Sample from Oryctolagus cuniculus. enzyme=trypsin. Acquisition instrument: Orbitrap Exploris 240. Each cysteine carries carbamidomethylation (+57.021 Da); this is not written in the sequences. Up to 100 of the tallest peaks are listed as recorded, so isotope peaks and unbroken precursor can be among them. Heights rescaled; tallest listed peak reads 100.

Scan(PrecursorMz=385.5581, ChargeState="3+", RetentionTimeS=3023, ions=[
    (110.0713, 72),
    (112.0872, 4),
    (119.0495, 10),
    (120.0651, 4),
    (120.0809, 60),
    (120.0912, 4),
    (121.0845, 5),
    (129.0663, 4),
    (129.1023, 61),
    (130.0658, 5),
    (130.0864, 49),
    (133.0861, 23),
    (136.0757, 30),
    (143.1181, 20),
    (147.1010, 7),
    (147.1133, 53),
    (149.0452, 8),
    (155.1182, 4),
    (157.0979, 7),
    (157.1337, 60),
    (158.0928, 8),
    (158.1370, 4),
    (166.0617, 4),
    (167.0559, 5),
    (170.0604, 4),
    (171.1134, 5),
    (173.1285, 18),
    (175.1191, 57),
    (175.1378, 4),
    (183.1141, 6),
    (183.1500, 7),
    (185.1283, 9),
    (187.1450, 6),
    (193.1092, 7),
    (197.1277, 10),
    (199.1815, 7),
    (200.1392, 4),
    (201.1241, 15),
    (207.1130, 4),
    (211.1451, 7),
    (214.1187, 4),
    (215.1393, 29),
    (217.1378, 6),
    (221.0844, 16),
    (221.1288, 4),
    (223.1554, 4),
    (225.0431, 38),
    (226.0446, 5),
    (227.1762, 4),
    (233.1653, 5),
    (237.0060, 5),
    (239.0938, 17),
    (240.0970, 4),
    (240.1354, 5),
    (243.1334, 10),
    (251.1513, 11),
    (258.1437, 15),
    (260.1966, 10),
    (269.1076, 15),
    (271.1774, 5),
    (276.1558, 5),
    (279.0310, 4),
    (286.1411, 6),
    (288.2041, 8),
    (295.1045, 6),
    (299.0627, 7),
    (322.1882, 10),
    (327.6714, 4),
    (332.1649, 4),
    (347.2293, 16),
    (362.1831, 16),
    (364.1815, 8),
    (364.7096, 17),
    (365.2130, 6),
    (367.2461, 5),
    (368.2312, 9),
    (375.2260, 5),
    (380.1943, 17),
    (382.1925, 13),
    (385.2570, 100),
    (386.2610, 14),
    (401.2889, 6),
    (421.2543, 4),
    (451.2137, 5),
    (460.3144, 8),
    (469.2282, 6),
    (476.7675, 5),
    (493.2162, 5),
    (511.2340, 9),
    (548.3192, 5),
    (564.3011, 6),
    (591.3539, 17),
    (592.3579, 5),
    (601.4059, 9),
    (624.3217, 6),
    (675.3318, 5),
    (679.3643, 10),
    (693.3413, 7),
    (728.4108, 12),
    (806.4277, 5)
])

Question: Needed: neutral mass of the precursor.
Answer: Result 1153.652 Da; calc: (m/z − 1.00728) × 3.

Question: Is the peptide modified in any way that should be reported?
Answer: None to report.

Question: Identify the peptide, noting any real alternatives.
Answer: {"ALELHMISLK": "almost certain, 99%"}

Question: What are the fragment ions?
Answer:
110.0713,H immonium
129.1023,y1-H2O
130.0864,y1-NH3
147.1133,y1
157.1337,a2
158.1370,a2 isotope
185.1283,b2
260.1966,y2
332.1649,MIS internal
347.2293,y3
362.1831,ELH-H2O internal
364.7096,y6 2+
365.2130,y6 2+ isotope
380.1943,ELH internal
382.1925,LHM internal
421.2543,y7 2+
460.3144,y4
476.7675,y8-H2O 2+
511.2340,ELHM internal
591.3539,y5
592.3579,y5 isotope
728.4108,y6

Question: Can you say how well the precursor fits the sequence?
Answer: We calculate m/z 385.5582, so the error is -0.4 ppm.

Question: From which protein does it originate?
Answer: Phosphoserine aminotransferase (PSAT1, P10658), residues 324 to 333.

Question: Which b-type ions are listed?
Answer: b2.